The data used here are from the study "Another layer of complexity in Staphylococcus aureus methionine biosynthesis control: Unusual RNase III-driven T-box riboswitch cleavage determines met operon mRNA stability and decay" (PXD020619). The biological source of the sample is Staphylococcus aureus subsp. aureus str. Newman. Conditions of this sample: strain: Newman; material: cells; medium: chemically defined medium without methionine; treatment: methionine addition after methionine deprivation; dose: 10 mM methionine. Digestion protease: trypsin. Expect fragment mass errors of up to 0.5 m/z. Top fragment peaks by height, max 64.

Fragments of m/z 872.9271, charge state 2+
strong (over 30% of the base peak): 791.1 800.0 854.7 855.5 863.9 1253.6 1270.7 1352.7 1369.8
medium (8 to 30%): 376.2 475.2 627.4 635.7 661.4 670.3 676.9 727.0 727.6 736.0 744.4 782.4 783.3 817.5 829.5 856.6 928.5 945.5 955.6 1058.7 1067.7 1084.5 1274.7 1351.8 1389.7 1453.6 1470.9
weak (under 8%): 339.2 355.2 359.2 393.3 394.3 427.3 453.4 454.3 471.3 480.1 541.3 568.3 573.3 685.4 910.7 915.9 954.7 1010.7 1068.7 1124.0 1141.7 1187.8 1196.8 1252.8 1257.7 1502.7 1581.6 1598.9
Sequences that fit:
1) QNLDSEIQRGEVTQQ [very strong, 99%]
Modified residues: none | Formula: C70H117N23O29 | Monoisotopic mass: 1743.8388 Da | Explained intensity: 67% | Bond coverage: 12 of 14 | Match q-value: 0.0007 | Species: Staphylococcus aureus
Interpreted peaks:
  863.9 precursor-H2O++
  1369.8 b12+
  800.0 b14++ or y14-H2O++
  1352.7 b12-NH3+
  791.1 b14-H2O++
  1270.7 b11+
  1253.6 b11-NH3+
  1274.7 y11+
  817.5 y7+
  945.5 y8+
  1067.7 b9-NH3+
  1058.7 y9+
  1470.9 b13+
  376.2 y3+
  782.4 b7-H2O+
  1084.5 b9+
  1351.8 b12-H2O+
  928.5 b8+
  670.3 b6-NH3+
  475.2 y4+
  1389.7 y12+
  661.4 y6+
  736.0 b13++
  453.4 b4-H2O+
  471.3 b4+
  541.3 b5-NH3+
  685.4 b12++
  1252.8 b11-H2O+
  1257.7 y11-NH3+
  1187.8 y10+
  1068.7 b9-NH3+ isotope
  1502.7 y13+
  1141.7 b10+
  359.2 y3-NH3+
  339.2 b3-NH3+